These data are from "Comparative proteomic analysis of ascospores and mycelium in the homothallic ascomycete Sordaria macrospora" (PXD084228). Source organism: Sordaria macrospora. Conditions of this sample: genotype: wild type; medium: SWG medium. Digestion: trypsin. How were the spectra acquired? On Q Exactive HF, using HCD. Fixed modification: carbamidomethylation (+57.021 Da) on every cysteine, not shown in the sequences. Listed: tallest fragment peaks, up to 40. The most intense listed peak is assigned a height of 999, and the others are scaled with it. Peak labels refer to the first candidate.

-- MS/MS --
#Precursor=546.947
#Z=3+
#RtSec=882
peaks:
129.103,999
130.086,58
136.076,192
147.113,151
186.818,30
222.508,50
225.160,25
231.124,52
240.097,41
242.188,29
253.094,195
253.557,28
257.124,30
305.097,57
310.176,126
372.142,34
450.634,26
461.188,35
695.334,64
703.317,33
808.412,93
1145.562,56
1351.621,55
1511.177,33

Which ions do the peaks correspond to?
ion	m/z
y1	147.113
y2	310.176
y5	695.334
y6	808.412
y9	1145.562
b2	242.188
y1-H2O	129.103
y1-NH3	130.086
b2-NH3	225.160
internal HDHA	461.188
imm Y	136.076

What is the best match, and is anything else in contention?
IKHDHAELEQQYK [99%]

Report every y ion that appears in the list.
y1, y2, y5, y6 and y9.

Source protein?
Hemerythrin-like domain-containing protein (SMACR_07679, A0A8S8ZVJ3), residues 53 to 65.

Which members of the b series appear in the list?
b2.